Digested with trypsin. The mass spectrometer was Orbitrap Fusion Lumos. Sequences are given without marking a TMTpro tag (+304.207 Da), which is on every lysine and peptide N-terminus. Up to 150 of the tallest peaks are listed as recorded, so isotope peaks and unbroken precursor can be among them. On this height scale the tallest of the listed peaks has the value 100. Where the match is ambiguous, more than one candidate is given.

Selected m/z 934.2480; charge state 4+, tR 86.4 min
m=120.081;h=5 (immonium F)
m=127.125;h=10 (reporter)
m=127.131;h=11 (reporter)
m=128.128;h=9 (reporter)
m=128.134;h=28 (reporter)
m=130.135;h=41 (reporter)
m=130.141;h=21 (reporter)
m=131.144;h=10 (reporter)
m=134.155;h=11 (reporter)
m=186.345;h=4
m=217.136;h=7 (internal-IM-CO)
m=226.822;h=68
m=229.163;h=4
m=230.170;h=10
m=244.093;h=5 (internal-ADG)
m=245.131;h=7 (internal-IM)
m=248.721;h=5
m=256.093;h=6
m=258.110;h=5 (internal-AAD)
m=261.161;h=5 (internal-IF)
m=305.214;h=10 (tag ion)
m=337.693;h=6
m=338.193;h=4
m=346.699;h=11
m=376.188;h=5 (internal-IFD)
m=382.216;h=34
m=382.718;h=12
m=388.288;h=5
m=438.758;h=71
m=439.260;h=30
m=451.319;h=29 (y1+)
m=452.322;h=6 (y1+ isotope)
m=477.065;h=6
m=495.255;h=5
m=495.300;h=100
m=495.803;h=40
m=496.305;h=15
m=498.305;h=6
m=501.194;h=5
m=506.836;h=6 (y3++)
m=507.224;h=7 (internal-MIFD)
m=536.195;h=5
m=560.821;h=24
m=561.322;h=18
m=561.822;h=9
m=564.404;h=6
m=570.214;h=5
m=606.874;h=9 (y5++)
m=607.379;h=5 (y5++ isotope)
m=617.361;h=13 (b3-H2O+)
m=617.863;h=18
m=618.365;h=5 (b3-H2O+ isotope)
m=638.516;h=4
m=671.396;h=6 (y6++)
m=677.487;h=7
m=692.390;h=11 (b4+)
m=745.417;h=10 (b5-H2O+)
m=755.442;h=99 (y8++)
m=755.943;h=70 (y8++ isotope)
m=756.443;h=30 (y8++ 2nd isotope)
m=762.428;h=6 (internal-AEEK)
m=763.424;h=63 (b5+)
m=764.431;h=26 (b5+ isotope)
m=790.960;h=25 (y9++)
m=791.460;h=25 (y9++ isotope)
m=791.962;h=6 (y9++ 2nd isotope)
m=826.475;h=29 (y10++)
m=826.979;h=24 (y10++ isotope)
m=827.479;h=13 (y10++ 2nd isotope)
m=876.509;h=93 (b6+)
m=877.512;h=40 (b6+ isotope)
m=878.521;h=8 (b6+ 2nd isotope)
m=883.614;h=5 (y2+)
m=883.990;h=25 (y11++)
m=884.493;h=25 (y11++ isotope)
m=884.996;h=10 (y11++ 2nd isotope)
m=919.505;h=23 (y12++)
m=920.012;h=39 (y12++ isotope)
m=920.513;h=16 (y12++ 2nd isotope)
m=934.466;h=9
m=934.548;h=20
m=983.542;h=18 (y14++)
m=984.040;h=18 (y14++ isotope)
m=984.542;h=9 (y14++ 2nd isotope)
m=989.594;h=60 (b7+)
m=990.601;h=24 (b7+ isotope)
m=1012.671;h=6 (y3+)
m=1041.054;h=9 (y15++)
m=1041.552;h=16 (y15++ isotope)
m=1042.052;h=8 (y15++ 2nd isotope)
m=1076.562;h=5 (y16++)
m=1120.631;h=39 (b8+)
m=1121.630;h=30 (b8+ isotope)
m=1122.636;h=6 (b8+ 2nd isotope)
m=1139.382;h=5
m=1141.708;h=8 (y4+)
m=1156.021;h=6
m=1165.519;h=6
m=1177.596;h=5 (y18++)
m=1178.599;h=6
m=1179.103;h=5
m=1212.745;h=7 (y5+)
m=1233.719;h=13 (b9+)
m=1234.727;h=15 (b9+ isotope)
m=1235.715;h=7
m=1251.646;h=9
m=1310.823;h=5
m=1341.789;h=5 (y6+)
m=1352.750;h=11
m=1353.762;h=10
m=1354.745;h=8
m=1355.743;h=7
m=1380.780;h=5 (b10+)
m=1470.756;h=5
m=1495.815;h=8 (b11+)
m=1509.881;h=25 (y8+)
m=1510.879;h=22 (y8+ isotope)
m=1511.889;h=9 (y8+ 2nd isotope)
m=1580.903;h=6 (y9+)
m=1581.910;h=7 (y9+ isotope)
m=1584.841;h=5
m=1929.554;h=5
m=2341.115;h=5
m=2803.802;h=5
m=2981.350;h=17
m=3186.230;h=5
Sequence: TQTGALIMIFDSADGAADAAPAQ[Deamidated]AEEKK 0.99
Modifications: deamidation on Q23
Theoretical neutral mass: 3732.9702 Da
Intensity explained: 66%
Bonds covered: 22 of 27
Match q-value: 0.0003
Measured neutral mass: 3732.963 Da